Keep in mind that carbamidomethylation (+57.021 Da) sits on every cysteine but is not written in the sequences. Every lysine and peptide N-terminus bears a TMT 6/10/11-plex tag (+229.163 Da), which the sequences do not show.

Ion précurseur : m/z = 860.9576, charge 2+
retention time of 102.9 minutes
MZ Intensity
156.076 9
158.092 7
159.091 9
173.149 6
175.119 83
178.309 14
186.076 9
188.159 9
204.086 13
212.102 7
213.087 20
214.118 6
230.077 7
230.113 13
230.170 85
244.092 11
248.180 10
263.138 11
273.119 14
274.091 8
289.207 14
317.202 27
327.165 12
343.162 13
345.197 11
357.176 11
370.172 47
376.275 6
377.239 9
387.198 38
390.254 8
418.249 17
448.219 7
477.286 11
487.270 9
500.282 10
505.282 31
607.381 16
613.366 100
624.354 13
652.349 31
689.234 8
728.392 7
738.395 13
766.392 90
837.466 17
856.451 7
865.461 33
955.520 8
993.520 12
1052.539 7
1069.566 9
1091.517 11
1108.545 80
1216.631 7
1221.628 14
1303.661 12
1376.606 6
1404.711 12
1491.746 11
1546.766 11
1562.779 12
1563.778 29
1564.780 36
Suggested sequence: STSFNVQDLLPDR, almost certain
Modified residues: only the fixed ones | Share of listed intensity explained: 77% | Bonds covered: 11 of 12 | Protein's organism: Mus musculus | Neutral mass: 1719.901 Da
Peak assignments: 175.119 (y1); 387.198 (y3); 500.282 (y4); 613.366 (y5); 728.392 (y6); 856.451 (y7); 955.520 (y8); 1069.566 (y9); 1216.631 (y10); 1303.661 (y11); 1404.711 (y12); 317.202 (b1); 418.249 (b2); 505.282 (b3); 652.349 (b4); 766.392 (b5); 865.461 (b6); 993.520 (b7); 1108.545 (b8); 1221.628 (b9); 158.092 (y1-NH3); 273.119 (y2-NH3); 370.172 (y3-NH3); 1052.539 (y9-NH3); 487.270 (b3-H2O); 1091.517 (b8-NH3); 289.207 (a1); 390.254 (a2); 477.286 (a3); 624.354 (a4); 738.395 (a5); 837.466 (a6); 213.087 (int(PD)); 214.118 (int(NV)); 244.092 (int(QD)); 343.162 (int(VQD)); 357.176 (int(QDL)); 448.219 (int(SFNV)); 230.170 (whole tag)

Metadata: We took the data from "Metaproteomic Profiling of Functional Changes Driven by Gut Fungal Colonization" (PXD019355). The sample material stems from Mus musculus. Experimental condition: material: jejunal tissue. Cleaved with trypsin. Spectra were recorded on Orbitrap Fusion Lumos using HCD fragmentation.